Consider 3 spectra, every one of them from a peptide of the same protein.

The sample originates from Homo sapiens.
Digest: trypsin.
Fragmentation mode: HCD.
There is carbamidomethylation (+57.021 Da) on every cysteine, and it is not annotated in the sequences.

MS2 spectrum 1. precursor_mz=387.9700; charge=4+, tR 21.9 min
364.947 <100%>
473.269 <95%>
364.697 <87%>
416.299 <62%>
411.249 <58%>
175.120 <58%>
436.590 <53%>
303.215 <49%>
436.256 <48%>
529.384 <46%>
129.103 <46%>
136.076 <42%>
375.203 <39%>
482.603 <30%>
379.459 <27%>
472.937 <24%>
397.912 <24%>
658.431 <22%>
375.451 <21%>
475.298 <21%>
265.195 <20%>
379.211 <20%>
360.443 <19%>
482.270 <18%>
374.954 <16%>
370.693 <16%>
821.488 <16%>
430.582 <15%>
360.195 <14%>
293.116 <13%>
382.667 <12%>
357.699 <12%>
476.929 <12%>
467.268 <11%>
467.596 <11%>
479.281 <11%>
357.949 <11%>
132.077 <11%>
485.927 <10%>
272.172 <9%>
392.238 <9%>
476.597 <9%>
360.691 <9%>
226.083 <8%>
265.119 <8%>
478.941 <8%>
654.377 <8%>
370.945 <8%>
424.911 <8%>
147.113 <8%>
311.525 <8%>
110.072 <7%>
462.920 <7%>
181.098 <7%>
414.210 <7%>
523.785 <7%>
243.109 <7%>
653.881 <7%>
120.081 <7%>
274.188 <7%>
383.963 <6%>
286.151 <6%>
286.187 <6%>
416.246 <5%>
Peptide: NQDNKKYEIIKR (99%)
Annotation:
immonium Y: 136.076
y1: 175.120
b2-NH3: 226.083
b2: 243.109
y4++: 265.195
y2-NH3: 286.187
y2: 303.215
y9+++: 397.912
y6++: 411.249
y3: 416.299
y10+++: 436.256
y10+++ isotope: 436.590
y7++: 475.298
y11+++: 478.941
y4: 529.384
y10++: 653.881
y10++ isotope: 654.377
y5: 658.431
y6: 821.488

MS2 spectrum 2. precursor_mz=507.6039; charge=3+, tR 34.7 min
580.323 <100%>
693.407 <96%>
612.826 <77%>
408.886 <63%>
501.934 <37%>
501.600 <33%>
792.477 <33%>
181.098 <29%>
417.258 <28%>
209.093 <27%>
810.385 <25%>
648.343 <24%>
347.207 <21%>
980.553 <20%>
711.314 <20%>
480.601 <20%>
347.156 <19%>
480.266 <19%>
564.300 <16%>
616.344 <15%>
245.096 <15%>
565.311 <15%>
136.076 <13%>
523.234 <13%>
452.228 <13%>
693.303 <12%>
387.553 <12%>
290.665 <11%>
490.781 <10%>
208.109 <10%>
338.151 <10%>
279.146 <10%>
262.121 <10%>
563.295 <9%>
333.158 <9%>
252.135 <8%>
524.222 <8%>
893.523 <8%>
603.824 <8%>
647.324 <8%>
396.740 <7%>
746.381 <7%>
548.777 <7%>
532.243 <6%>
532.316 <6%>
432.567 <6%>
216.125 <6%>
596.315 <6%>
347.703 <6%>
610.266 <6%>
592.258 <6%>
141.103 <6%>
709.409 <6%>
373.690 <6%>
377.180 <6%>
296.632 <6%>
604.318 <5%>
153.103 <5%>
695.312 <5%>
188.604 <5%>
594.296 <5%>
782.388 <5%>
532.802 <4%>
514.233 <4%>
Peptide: QPAPM(ox)STVLYNRK (99%)
Annotation:
immonium Y: 136.076
b2-H2O: 208.109
b2-NH3: 209.093
internal PM(ox): 245.096
b3-H2O: 279.146
y4++: 290.665
y5++: 347.207
b4-NH3: 377.180
y6++: 396.740
y10+++: 408.886
y3: 417.258
y11+++: 432.567
y8++: 490.781
precursor-H2O+++: 501.600
precursor-H2O+++ isotope: 501.934
b5-H2O: 523.234
b5-NH3: 524.222
internal PM(ox)STV: 532.243
y4-NH3: 563.295
y9++: 564.300
y4: 580.323
y10-H2O++: 603.824
y10-NH3++: 604.318
b6-H2O: 610.266
y10++: 612.826
y11-CH4SO++: 616.344
y11++: 648.343
y5: 693.407
b7-H2O: 711.314
y6: 792.477
b8-H2O: 810.385
y7: 893.523
y8: 980.553

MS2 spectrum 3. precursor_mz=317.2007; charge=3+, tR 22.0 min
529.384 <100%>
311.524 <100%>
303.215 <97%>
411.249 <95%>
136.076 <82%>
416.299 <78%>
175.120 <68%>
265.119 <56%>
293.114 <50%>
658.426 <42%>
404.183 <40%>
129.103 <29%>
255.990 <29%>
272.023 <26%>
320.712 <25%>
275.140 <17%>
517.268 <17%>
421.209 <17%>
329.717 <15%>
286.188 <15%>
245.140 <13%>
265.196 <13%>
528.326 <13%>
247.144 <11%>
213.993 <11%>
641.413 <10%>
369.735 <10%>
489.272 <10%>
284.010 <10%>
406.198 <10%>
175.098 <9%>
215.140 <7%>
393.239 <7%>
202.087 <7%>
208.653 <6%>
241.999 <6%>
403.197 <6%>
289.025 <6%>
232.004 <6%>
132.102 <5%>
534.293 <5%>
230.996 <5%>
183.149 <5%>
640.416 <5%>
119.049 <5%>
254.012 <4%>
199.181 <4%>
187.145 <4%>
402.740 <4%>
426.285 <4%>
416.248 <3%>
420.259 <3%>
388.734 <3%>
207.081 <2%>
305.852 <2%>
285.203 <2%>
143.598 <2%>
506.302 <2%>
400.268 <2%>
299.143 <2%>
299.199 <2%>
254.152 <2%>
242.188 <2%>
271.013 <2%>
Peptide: KYEIIKR (99%)
Annotation:
immonium Y: 136.076
y2-NH3++: 143.598
y1: 175.120
y3++: 208.653
internal IK: 242.188
internal YE-CO: 265.119
y4++: 265.196
b2-NH3: 275.140
y2-H2O: 285.203
y2-NH3: 286.188
internal YE: 293.114
y2: 303.215
precursor-NH3+++: 311.524
y5-H2O++: 320.712
y5++: 329.717
y6-NH3++: 402.740
b3-H2O: 403.197
b3-NH3: 404.183
internal YEI: 406.198
y6++: 411.249
y3: 416.299
b3: 421.209
a4: 506.302
b4-NH3: 517.268
y4: 529.384
b4: 534.293
y5-H2O: 640.416
y5: 658.426

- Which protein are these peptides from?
  NudC domain-containing protein 1 (NUDCD1, Q96RS6).

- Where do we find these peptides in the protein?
  NQDNKKYEIIKR (212-223), KYEIIKR (217-223), QPAPMSTVLYNRK (522-534).

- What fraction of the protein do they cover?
  Together they cover 25 out of 583 residues (4%).